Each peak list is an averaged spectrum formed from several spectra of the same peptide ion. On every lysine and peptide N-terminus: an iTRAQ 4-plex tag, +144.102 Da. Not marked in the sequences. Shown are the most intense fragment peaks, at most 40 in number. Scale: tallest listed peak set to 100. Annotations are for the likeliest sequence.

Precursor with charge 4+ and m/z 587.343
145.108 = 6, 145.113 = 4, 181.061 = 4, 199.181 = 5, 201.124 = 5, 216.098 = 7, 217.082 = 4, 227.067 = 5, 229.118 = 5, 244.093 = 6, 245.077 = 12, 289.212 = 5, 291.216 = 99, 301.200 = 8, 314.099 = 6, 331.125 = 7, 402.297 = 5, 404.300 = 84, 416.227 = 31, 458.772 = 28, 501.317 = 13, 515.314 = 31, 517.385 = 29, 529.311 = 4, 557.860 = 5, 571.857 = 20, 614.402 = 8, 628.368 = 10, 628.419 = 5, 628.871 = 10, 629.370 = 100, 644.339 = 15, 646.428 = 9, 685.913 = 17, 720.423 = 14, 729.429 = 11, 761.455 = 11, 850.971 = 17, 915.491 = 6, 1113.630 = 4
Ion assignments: 291.216 y1; 404.300 y2; 517.385 y3; 646.428 y4; 761.455 y5; 301.200 b2; 416.227 b3; 529.311 b4; 644.339 b5; 458.772 b6++; 515.314 b7++; 571.857 b8++; 629.370 b9++; 685.913 b10++; 729.429 b11++; 850.971 b13++; 915.491 b14++; 628.419 y4-H2O; 720.423 b11-H2O++; 501.317 a4; 201.124 int(LS); 216.098 int(SQ); 217.082 int(DE-CO); 227.067 int(DE-H2O); 229.118 int(DL); 244.093 int(QD); 245.077 int(DE); 331.125 int(SQD); 614.402 int(LDKL); 145.108 tag ion
Possible peptides:
* GVDLDKLLDLSQDELIK	secure
Monoisotopic mass: 2345.3419 Da
Residues the ladder does not order: G1-V2

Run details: Species sampled: Plasmodium falciparum. Fragmentation method: HCD.